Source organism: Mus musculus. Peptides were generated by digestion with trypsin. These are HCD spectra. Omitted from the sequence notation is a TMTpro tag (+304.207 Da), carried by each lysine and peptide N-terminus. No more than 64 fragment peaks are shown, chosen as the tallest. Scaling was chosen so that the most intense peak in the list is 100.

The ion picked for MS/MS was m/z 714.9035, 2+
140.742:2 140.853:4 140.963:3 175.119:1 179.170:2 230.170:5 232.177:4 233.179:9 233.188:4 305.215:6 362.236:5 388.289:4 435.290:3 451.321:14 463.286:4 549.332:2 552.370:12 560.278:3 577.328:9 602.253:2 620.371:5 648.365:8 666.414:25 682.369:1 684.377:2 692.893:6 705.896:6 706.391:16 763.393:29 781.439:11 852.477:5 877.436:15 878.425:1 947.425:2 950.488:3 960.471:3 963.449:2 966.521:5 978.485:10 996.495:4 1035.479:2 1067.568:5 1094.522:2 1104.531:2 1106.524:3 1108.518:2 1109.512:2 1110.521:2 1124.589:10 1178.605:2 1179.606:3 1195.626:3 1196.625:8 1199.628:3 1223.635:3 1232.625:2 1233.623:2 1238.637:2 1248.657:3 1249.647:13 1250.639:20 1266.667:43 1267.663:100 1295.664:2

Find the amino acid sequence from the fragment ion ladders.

In neutral form, the 2+ precursor at m/z 714.9035 has a mass of 1427.792 Da.

The y-ion series, read from the C-terminus, with a start of 19.018 (water plus a proton):
y1 451.321: +432.303 = K(+304.21)
y2 552.370: +101.049 = T
y3 666.414: +114.044 = N
y4 781.439: +115.025 = D
y5 852.477: +71.038 = A
y6 966.521: +114.044 = N
y7 1067.568: +101.047 = T
The gap from the last y ion to the whole peptide (MH+) is 361.23, which corresponds to G with the terminal +304.21

Start at 1.007 (a proton) and follow the b series from the N-terminus:
b1 362.236: +361.229 = G with the terminal +304.21
b2 463.286: +101.050 = T
b3 577.328: +114.042 = N
b4 648.365: +71.037 = A
b5 763.393: +115.028 = D
b6 877.436: +114.043 = N
b7 978.485: +101.049 = T
Subtract the last b ion from the whole peptide (MH+, less water): 432.30 = K(+304.21)

The peptide that matches is GTNADNTK, with a calculated mass of 1427.787 Da.

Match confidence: 0.99
What each peak is: 305.215 [intact tag], 362.236 [b1], 435.290 [a2], 451.321 [y1], 463.286 [b2], 549.332 [a3], 552.370 [y2], 577.328 [b3], 620.371 [a4], 648.365 [b4], 666.414 [y3], 705.896 [p-H2O^2+], 706.391 [p-NH3^2+], 763.393 [b5], 781.439 [y4], 852.477 [y5], 877.436 [b6], 950.488 [a7], 960.471 [b7-H2O], 966.521 [y6], 978.485 [b7], 1067.568 [y7]